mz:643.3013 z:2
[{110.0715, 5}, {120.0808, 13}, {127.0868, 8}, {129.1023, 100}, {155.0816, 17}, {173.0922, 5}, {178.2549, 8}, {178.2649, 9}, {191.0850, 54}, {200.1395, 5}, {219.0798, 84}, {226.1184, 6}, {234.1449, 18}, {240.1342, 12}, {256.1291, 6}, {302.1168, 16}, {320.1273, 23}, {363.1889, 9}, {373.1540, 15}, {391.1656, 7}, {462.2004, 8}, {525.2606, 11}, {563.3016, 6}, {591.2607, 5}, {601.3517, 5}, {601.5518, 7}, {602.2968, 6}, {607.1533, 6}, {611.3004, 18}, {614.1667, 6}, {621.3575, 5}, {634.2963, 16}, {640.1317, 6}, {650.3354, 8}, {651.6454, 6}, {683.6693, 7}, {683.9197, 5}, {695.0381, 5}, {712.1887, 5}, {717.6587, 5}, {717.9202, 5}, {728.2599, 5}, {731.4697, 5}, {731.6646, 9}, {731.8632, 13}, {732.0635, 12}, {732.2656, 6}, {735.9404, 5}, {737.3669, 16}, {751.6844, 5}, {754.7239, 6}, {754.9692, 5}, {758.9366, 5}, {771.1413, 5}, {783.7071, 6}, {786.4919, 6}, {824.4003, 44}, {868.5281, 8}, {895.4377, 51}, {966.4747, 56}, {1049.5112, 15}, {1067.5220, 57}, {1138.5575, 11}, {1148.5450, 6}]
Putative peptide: M(ox)ATAASSSSLEKS
Posterior probability: 0.99
Elemental formula: C50H88N14O23S
Precursor error: +1.0 ppm
Explained intensity: 61%
Cleavages seen: 10 of 12
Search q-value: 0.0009
Observed mass: 1284.588 Da
Peak labels: y2 = 234.1449 | y3 = 363.1889 | y5 = 563.3016 | y6 = 650.3354 | y7 = 737.3669 | y8 = 824.4003 | y9 = 895.4377 | y10 = 966.4747 | y11 = 1067.5220 | y12 = 1138.5575 | b2 = 219.0798 | b3 = 320.1273 | b4 = 391.1656 | b5 = 462.2004 | y11-H2O = 1049.5112 | y11-H2O(2+) = 525.2606 | b2-CH4SO = 155.0816 | b3-CH4SO = 256.1291 | b3-H2O = 302.1168 | b4-H2O = 373.1540 | a2 = 191.0850 | p-CH4SO(2+) = 611.3004 | p-H2O(2+) = 634.2963 | internal-AT = 173.0922

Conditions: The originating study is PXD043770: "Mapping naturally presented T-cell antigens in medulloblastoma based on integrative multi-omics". The sample comes from Homo sapiens. Sample conditions: material: brain tumor tissue; clinical group: medulloblastoma; extract: HLA class II immunoprecipitation (Tü39 and L243). Prep note: protease digestion skipped. Which instrument and fragmentation? Orbitrap Fusion Lumos and HCD.